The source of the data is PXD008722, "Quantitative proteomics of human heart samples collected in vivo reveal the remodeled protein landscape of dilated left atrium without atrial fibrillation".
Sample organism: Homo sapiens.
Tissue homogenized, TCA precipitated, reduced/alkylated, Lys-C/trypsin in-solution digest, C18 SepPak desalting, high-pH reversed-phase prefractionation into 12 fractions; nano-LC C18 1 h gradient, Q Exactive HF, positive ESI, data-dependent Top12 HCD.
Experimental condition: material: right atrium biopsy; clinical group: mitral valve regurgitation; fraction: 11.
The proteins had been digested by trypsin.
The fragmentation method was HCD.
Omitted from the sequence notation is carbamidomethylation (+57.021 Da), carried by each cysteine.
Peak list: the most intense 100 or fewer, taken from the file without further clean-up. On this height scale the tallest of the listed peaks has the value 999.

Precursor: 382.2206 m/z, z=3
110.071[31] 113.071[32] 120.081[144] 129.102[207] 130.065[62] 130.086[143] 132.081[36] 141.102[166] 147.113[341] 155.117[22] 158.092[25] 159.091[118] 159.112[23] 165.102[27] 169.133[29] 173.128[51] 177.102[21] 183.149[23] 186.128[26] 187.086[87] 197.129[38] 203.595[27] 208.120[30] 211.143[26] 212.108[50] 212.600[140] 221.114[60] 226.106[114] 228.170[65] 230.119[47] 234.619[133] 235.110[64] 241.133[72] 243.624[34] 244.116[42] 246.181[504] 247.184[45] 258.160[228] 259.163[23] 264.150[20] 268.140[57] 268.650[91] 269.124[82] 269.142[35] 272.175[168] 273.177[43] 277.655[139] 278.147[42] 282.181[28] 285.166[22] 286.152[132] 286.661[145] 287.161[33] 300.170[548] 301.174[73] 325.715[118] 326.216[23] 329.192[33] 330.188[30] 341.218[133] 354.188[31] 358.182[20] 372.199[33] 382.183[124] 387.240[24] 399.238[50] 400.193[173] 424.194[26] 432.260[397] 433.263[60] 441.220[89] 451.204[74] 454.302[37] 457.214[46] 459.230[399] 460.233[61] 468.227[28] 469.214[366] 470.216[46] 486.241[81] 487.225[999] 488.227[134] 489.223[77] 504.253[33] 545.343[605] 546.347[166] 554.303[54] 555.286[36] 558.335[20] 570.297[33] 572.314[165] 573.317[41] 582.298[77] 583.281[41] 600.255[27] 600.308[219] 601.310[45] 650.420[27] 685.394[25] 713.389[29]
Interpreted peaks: 147.113 is y1+, 246.181 is y2+, 432.260 is y3+, 545.343 is y4+, 286.152 is b2+, 400.193 is b3+, 487.225 is b4+, 244.116 is b4++, 600.308 is b5+, 713.389 is b6+, 129.102 is y1-H2O+, 130.086 is y1-NH3+, 228.170 is y2-H2O+, 208.120 is y3-NH3++, 268.140 is b2-H2O+, 269.124 is b2-NH3+, 469.214 is b4-H2O+, 235.110 is b4-H2O++, 582.298 is b5-H2O+, 583.281 is b5-NH3+, 372.199 is a3+, 459.230 is a4+, 572.314 is a5+, 685.394 is a6+, 272.175 is int(LW-CO), 300.170 is int(LW), 358.182 is int(RNS), 399.238 is int(LWV), 159.091 is W immonium, 247.184 is y2+ iso1, 273.177 is int(LW-CO) iso1, 301.174 is int(LW) iso1, 433.263 is y3+ iso1, 460.233 is a4+ iso1, 470.216 is b4-H2O+ iso1, 488.227 is b4+ iso1, 546.347 is y4+ iso1, 573.317 is a5+ iso1, 601.310 is b5+ iso1
Best hit: ERNSLLWVK [low, 50%]; or ERNSILWVK [low, 50%]
These differ only by I and L, which have the same mass.